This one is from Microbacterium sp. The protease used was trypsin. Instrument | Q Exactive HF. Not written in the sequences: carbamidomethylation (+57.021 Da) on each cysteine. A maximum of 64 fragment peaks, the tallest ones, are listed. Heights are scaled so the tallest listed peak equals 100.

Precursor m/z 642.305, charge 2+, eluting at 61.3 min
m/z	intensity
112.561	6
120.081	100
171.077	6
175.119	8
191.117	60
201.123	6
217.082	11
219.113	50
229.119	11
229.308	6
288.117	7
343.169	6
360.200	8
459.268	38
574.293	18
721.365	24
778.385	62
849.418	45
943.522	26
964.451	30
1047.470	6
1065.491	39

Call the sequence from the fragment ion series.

Precursor (2+) at m/z 642.305: neutral mass 1282.595 Da.

y ions in order from the C-terminus, measured from water plus a proton (19.018):
y1 175.119: +156.101 = R
y3 360.200: +185.081 = possibly A + N, or G + Q (order not shown)
y4 459.268: +99.068 = V
y5 574.293: +115.025 = D
y6 721.365: +147.072 = F
y7 778.385: +57.020 = G
y8 849.418: +71.033 = A
y9 964.451: +115.033 = D
y10 1065.491: +101.040 = T
Intact peptide (MH+) less the final y ion: 218.11 = possibly A + F (order not shown)

Combined: [218.11]TDAGFDV[185.081]R. These steps give only the mass of each gap.

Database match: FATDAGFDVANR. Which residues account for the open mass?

The gap of 218.11 is FA, calculated 218.106.
The gap of 185.081 is AN, calculated 185.080.
The whole peptide comes to 1282.594 Da, against 1282.595 measured.

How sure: 99%
Peak identities: y1 = 175.119; y3 = 360.200; y4 = 459.268; y5 = 574.293; y6 = 721.365; y7 = 778.385; y8 = 849.418; y9 = 964.451; y10 = 1065.491; b2 = 219.113; y3-NH3 = 343.169; a2 = 191.117; internal TD = 217.082; imm. F = 120.081